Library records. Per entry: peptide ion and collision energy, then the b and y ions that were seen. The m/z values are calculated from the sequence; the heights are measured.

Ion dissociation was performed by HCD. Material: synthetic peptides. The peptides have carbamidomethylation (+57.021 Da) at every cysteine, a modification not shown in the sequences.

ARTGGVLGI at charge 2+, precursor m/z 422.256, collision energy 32
132.1019; 49 [y1+]
189.1234; 66 [y2+]
228.1455; 4 [b2+]
271.6559; 1 [b6++]
302.2074; 4 [y3+]
328.1979; 1 [b7++]
329.1932; 1 [b3+]
386.2146; 1 [b4+]
443.2361; 18 [b5+]
515.3188; 14 [y6+]
542.3045; 100 [b6+]
655.3886; 57 [b7+]
712.4100; 56 [b8+]

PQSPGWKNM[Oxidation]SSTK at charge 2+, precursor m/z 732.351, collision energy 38
147.1128; 8 [y1+]
226.1186; 100 [b2+]
248.1605; 12 [y2+]
313.1506; 57 [b3+]
335.1925; 9 [y3+]
422.2245; 11 [y4+]
527.7529; 5 [y9++]
569.2599; 5 [y5+]
576.2793; 14 [y10++]
619.7953; 5 [y11++]
683.3029; 15 [y6+]
811.3978; 11 [y7+]
1054.4987; 8 [y9+]
1151.5514; 24 [y10+]
1238.5834; 13 [y11+]

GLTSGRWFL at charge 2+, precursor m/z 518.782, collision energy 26
132.1019; 14 [y1+]
171.1128; 30 [b2+]
272.1605; 13 [b3+]
279.1703; 9 [y2+]
379.7008; 1 [b7++]
383.2057; 1 [y6++]
416.2140; 2 [b5+]
433.7296; 29 [y7++]
453.2350; 5 [b8++]
465.2496; 1 [y3+]
572.3151; 4 [b6+]
621.3508; 3 [y4+]
678.3722; 39 [y5+]
758.3944; 11 [b7+]
765.4042; 67 [y6+]
866.4519; 100 [y7+]
905.4628; 19 [b8+]

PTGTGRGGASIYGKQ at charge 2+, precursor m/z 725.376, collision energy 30
147.0764; 25 [y1+]
199.1077; 7 [b2+]
275.1714; 31 [y2+]
332.1928; 39 [y3+]
357.1768; 4 [b4+]
421.7094; 10 [b10++]
478.2514; 8 [b11++]
495.2562; 31 [y4+]
559.7831; 8 [b12++]
570.2994; 7 [b6+]
588.2938; 4 [b13++]
608.3402; 4 [y5+]
626.3256; 12 [y13++]
652.3413; 100 [b14++]
676.8495; 15 [y14++]
695.3723; 4 [y6+]
755.3795; 11 [b9+]
842.4115; 11 [b10+]
955.4955; 59 [b11+]
1118.5588; 74 [b12+]
1175.5803; 52 [b13+]
1251.6440; 9 [y13+]
1303.6753; 17 [b14+]
1352.6917; 5 [y14+]

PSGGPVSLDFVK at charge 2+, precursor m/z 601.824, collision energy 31
147.1128; 31 [y1+]
185.0921; 58 [b2+]
242.1135; 16 [b3+]
246.1812; 14 [y2+]
299.1350; 36 [b4+]
393.2496; 24 [y3+]
396.1878; 3 [b5+]
452.7606; 17 [y8++]
481.2713; 4 [y9++]
495.2562; 19 [b6+]
508.2766; 16 [y4+]
553.2980; 3 [y11++]
582.2882; 6 [b7+]
621.3607; 13 [y5+]
695.3723; 4 [b8+]
708.3926; 43 [y6+]
807.4611; 7 [y7+]
810.3992; 21 [b9+]
904.5139; 45 [y8+]
957.4677; 11 [b10+]
961.5353; 21 [y9+]
1018.5568; 86 [y10+]
1056.5360; 6 [b11+]
1105.5887; 100 [y11+]

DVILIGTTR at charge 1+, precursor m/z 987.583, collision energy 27
175.1190; 22 [y1+]
328.1867; 26 [b3+]
434.2358; 9 [y4+]
441.2708; 49 [b4+]
554.3548; 15 [b5+]
611.3763; 7 [b6+]
872.5564; 100 [y8+]

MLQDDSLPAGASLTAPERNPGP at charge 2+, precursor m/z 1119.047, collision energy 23
116.0706; 2 [y1+]
173.0921; 2 [y2+]
245.1318; 2 [b2+]
270.1448; 27 [y3+]
373.1904; 5 [b3+]
384.1878; 4 [y4+]
488.2173; 4 [b4+]
540.2889; 4 [y5+]
603.2443; 7 [b5+]
669.3441; 2 [y14++]
690.2763; 10 [b6+]
717.8704; 9 [y15++]
766.3842; 61 [y7+]
774.4125; 2 [y16++]
803.3604; 21 [b7+]
837.4213; 21 [y8+]
875.4420; 2 [y18++]
900.4131; 1 [b8+]
927.4567; 1 [b18++]
932.9554; 1 [y19++]
938.4690; 18 [y9+]
971.4503; 4 [b9+]
984.4782; 3 [b19++]
996.9847; 5 [y20++]
1028.4717; 2 [b10+]
1033.0046; 2 [b20++]
1051.5531; 7 [y10+]
1053.5267; 3 [y21++]
1061.5153; 7 [b21++]
1099.5088; 6 [b11+]
1138.5851; 16 [y11+]
1186.5409; 2 [b12+]
1209.6222; 5 [y12+]
1266.6437; 12 [y13+]
1299.6249; 3 [b13+]
1337.6808; 4 [y14+]
1400.6726; 4 [b14+]
1434.7335; 100 [y15+]
1471.7097; 9 [b15+]
1547.8176; 5 [y16+]
1634.8496; 4 [y17+]
1749.8766; 2 [y18+]
1853.9062; 2 [b18+]
1864.9036; 3 [y19+]
1967.9491; 10 [b19+]

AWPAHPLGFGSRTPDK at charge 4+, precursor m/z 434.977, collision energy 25
147.1128; 4 [y1+]
258.1237; 16 [b2+]
359.1925; 1 [y3+]
392.2120; 3 [y11+++]
437.8983; 18 [y12+++]
454.2352; 1 [y8++]
460.2387; 1 [b13+++]
460.2402; 1 [y4+]
461.5774; 3 [y13+++]
482.7460; 3 [y9++]
493.9283; 100 [y14+++]
539.2880; 3 [y10++]
555.9547; 1 [y15+++]
587.8144; 37 [y11++]
656.3439; 7 [y12++]
691.8624; 3 [y13++]
703.3734; 1 [y6+]
740.3888; 1 [y14++]
760.3948; 2 [y7+]
907.4632; 1 [y8+]
964.4847; 3 [y9+]
1077.5687; 1 [y10+]
1174.6215; 1 [y11+]

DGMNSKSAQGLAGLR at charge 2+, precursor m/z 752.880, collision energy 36
173.0557; 2 [b2+]
175.1190; 12 [y1+]
288.2030; 1 [y2+]
304.0962; 9 [b3+]
345.2245; 7 [y3+]
416.2616; 11 [y4+]
418.1391; 3 [b4+]
500.7986; 7 [y10++]
505.1711; 5 [b5+]
529.3456; 3 [y5+]
544.3146; 4 [y11++]
586.3671; 26 [y6+]
601.3360; 3 [y12++]
666.8563; 1 [y13++]
695.3670; 4 [y14++]
714.4257; 18 [y7+]
720.2981; 3 [b7+]
785.4628; 34 [y8+]
791.3352; 1 [b8+]
872.4948; 100 [y9+]
976.4153; 1 [b10+]
1000.5898; 24 [y10+]
1087.6218; 23 [y11+]
1201.6648; 11 [y12+]